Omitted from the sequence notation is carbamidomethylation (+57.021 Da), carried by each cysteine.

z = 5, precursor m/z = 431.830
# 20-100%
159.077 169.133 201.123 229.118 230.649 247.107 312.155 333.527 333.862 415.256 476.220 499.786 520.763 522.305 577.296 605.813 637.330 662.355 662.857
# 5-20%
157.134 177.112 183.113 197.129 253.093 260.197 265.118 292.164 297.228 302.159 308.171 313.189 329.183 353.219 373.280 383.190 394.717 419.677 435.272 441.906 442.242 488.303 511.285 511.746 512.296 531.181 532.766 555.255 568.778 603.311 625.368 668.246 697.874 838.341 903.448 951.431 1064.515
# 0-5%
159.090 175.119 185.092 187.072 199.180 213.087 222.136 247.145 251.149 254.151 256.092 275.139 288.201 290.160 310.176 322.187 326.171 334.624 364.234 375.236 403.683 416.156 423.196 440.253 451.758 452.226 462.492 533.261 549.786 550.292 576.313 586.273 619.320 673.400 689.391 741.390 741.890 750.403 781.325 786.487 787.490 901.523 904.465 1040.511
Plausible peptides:
- YKPVDASALGLHDYHDIIK - 99%
Chemical formula: C99H151N25O29
Share of listed intensity explained: 34%
Bonds covered: 14 of 18
Protein match: Bromodomain-containing protein 2 (BRD2, P25440)
Species: Homo sapiens
Order not shown by the fragments: Y1-K2, P3-D5, I18-K19
Identified fragments: y2 at 260.197; b2-NH3 at 275.139; b2 at 292.164; b5++ at 302.159; internal GLH at 308.171; internal PVD at 312.155; y5++ at 313.189; internal SALG at 329.183; y3 at 373.280; internal PVDA at 383.190; y6++ at 394.717; internal HDY at 416.156; internal GLHD at 423.196; internal KPVD at 440.253; y11+++ at 441.906; y11+++ iso1 at 442.242; y7++ at 452.226; y4 at 488.303; y8-H2O++ at 511.746; y8++ at 520.763; internal DYHD at 531.181; b11-NH3++ at 549.786; b11-NH3++ iso1 at 550.292; y9++ at 577.296; b5 at 603.311; y10++ at 605.813; y5 at 625.368; y11++ at 662.355; y12++ at 697.874; y13++ at 741.390; y13++ iso1 at 741.890; y7 at 903.448; y8 at 1040.511

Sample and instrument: The analysed material came from Homo sapiens. Sample details: material: peripheral blood mononuclear cell nuclear extract; treatment: none (nuclear proteome); extract: nuclear extract, FASP digest; method: label-free, SAX fractionation; fraction: SAX pH 5. Frag. method: HCD.